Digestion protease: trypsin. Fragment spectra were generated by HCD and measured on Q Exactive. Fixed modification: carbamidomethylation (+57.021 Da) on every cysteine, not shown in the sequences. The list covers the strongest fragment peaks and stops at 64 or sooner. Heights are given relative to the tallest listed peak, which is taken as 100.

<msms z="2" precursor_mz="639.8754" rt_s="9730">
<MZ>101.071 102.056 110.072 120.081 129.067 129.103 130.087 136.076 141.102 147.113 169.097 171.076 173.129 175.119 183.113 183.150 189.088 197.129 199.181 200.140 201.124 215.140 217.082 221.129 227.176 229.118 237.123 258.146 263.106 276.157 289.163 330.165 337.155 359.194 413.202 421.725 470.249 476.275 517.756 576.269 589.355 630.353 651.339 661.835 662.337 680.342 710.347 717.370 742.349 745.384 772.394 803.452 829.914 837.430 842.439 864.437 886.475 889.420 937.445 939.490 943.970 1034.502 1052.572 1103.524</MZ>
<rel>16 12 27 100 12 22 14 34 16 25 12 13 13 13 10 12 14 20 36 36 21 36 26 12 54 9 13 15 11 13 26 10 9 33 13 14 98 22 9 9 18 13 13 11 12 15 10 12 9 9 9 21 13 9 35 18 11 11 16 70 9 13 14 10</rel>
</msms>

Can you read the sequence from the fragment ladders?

The precursor ion at m/z 639.8754 carries charge 2+, so its neutral mass is 1277.736 Da.

y ladder, read from the C-terminal end, beginning with water plus a proton (19.018):
y1 175.119: +156.101 = R
y2 289.163: +114.044 = N
y 630.353: +341.190 = unidentified residues
y 745.384: +115.031 = D
y 842.439: +97.055 = P
y 939.490: +97.051 = P
y 1052.572: +113.082 = L/I
Going from the last y ion to the whole peptide (MH+): 226.17 = possibly L/I + L/I

Result: <226.17>LPPD<341.190>NR, incomplete where a mass is shown. Read L as L or I.

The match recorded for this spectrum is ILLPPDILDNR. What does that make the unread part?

- IL: calculated 226.168, observed 226.17
- ILD: calculated 341.195, observed 341.190
Calculated mass 1277.734 Da; observed 1277.736 Da.

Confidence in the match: 99%
Fragment matches:
470.249: y8++
939.490: y8+
227.176: b2+
199.181: a2+
842.439: y7+
289.163: y2+
1052.572: y9+
421.725: y7++
630.353: y5+
651.339: int. PPDILD
175.119: y1+
745.384: y6+